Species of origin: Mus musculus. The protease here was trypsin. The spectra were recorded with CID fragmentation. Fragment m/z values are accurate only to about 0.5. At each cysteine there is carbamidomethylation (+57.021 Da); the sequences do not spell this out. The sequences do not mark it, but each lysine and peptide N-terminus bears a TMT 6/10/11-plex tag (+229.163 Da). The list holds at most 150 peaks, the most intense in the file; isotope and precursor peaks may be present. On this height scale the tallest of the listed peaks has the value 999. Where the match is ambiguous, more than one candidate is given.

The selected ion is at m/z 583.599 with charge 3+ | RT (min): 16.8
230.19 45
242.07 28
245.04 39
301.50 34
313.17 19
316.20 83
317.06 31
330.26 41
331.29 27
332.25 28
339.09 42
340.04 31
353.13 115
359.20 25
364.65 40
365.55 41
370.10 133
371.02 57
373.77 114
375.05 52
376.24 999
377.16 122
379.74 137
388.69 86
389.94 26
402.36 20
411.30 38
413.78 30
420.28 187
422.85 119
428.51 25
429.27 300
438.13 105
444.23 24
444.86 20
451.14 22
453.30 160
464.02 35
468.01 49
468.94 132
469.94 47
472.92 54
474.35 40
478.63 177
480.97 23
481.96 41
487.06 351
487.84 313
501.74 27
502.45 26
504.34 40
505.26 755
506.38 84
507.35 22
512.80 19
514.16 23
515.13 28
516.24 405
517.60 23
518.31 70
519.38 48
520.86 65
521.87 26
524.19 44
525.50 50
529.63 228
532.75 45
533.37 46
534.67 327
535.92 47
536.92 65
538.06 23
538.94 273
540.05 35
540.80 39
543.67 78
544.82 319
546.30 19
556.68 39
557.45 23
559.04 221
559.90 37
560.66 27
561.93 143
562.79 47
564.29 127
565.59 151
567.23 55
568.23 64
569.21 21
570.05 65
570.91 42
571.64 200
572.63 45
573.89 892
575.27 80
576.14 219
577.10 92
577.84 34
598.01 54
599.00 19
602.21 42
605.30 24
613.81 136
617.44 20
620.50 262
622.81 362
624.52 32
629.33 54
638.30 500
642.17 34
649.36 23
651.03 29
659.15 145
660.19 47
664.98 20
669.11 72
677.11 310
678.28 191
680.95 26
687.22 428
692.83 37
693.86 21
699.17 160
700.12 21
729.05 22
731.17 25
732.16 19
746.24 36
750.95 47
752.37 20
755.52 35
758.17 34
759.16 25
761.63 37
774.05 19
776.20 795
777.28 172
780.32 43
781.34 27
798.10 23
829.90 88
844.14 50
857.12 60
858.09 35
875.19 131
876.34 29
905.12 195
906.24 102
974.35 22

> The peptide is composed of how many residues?
The peptide has 11 residues.

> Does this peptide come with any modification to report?
Yes - phosphorylation on S7.

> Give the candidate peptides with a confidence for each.
- CGETVES(ph)GDEK (98%)

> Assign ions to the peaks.
373.77 y5-H3PO4++, 376.24 y1, 377.16 y1 iso1, 379.74 b5-H2O++, 388.69 b5++, 422.85 y5++, 438.13 y6-H3PO4++, 453.30 b6++, 487.06 y6++, 505.26 y2, 506.38 y2 iso1, 516.24 b8-H3PO4++, 565.59 b8++, 573.89 b9-H3PO4++, 576.14 b3, 577.10 b3 iso1, 613.81 b9-H2O++, 622.81 b9++, 638.30 b10-H3PO4++, 659.15 b4-H2O or y4-H2O, 677.11 y4 or b4, 687.22 b10++, 776.20 b5, 777.28 b5 iso1, 844.14 y5, 905.12 b6, 906.24 b6 iso1

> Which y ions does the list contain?
y1, y2, y5 and y6.